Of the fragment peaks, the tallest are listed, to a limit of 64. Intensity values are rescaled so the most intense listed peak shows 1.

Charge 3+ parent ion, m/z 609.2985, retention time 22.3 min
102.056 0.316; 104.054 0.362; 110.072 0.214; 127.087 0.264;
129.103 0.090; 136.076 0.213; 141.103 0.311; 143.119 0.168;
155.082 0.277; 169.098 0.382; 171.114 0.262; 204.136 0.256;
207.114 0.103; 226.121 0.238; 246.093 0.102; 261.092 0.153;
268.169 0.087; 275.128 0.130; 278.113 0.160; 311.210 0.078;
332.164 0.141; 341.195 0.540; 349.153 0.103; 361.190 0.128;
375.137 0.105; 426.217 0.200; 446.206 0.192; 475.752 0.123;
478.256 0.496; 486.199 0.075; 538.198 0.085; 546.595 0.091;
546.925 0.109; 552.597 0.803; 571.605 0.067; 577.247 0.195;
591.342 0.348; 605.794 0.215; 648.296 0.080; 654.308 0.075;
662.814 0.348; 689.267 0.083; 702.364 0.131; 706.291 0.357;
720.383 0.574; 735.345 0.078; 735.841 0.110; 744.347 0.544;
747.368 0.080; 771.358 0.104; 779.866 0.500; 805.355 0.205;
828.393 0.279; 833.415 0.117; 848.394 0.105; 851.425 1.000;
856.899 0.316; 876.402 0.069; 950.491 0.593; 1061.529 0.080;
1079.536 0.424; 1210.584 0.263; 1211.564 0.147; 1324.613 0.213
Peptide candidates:
#1 LGPAYNMEVMEIHHGK, secure
Modified residues: none
Monoisotopic mass: 1824.8651 Da
Bond coverage: 14 of 15
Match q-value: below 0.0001
Protein match: 4-hydroxy-tetrahydrodipicolinate reductase (dapB, A0A4P6HK22)
Measured neutral mass: 1824.874 Da
Fragment matches:
ion	m/z
y2	204.136
y3	341.195
y4	478.256
y5	591.342
y6	720.383
y7	851.425
y7++	426.217
y8	950.491
y8++	475.752
y9	1079.536
y10	1210.584
y10++	605.794
y11	1324.613
y11++	662.814
y12++	744.347
y13++	779.866
y14++	828.393
y14+++	552.597
y15++	856.899
y15+++	571.605
b2	171.114
b3	268.169
b8	876.402
y1-H2O	129.103
y7-H2O	833.415
y9-H2O	1061.529
y11-NH3++	654.308
y12-H2O++	735.345
y12-NH3++	735.841
y13-NH3++	771.358
y15-NH3++	848.394
a2	143.119
int. GP-CO	127.087
int. PA-CO	141.103
int. GP	155.082
int. PA	169.098
int. GPA	226.121
int. NM	246.093
int. ME	261.092
int. HH	275.128
int. YN	278.113
int. PAY	332.164
int. AYN	349.153
int. NME	375.137
int. PAYN	446.206
int. YNME	538.198
int. PAYNM	577.247
int. PAYNME	706.291
Imm-E	102.056
Imm-M	104.054
Imm-H	110.072
Imm-Y	136.076

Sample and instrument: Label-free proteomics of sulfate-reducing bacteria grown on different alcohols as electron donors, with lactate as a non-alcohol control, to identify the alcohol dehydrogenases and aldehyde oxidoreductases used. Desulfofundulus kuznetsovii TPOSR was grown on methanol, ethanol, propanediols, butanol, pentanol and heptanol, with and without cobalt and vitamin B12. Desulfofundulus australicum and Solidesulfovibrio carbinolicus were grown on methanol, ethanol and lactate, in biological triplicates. Digestion of the proteins employed trypsin. Setup: Orbitrap Exploris 480, HCD.